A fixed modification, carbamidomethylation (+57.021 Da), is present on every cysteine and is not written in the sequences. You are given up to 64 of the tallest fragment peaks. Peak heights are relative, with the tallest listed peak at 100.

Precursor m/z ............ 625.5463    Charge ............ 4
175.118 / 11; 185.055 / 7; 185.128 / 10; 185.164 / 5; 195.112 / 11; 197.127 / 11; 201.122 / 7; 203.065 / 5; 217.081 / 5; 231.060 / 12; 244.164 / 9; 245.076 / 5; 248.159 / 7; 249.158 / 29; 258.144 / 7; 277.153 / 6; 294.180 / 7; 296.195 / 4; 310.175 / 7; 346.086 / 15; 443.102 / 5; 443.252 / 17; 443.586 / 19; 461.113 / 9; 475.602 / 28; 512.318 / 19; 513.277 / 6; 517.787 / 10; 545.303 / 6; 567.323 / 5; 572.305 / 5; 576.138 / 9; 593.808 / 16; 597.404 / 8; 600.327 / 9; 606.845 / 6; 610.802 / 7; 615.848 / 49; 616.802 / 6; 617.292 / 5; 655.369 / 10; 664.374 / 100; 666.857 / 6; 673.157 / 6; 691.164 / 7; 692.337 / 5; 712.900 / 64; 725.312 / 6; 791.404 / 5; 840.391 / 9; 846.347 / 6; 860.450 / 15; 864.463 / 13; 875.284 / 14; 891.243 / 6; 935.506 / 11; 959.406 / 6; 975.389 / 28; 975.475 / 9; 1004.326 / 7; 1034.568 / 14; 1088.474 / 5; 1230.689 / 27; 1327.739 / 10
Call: AIDDDDDDEAPPPVVAPRPEHTK
How sure: 99%
Elemental formula: C106H163N29O41; Precursor mass error: -0.0 ppm; Explained intensity: 62%; Backbone bonds with an ion: 11 of 22; From protein: non-specific serine/threonine protein kinase (pak2b, A0A671UU72); Precursor neutral mass: 2498.156 Da
Ions assigned: 248.159 [y2], 864.463 [y7], 935.506 [y8], 1034.568 [y9], 517.787 [y9^2], 567.323 [y10^2], 1230.689 [y11], 615.848 [y11^2], 1327.739 [y12], 664.374 [y12^2], 443.252 [y12^3], 712.900 [y13^2], 475.602 [y13^3], 185.128 [b2], 875.284 [b8], 1004.326 [b9], 606.845 [y11-H2O^2], 655.369 [y12-H2O^2], 195.112 [int. PP], 197.127 [int. PV], 203.065 [int. DD-CO], 217.081 [int. DE-CO], 231.060 [int. DD], 245.076 [int. DE], 294.180 [int. PPV], 296.195 [int. PVV], 346.086 [int. DDD], 461.113 [int. DDDD], 443.586 [y12^3 iso1]

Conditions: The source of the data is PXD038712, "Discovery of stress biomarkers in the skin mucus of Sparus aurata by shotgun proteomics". Derived from Sparus aurata. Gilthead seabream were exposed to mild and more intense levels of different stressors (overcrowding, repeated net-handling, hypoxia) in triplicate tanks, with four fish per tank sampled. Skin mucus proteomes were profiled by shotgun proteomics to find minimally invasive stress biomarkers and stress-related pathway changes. Sample details: material: skin mucus; treatment: hypoxia. Digestion protease: trypsin. The measurements were made on Q Exactive.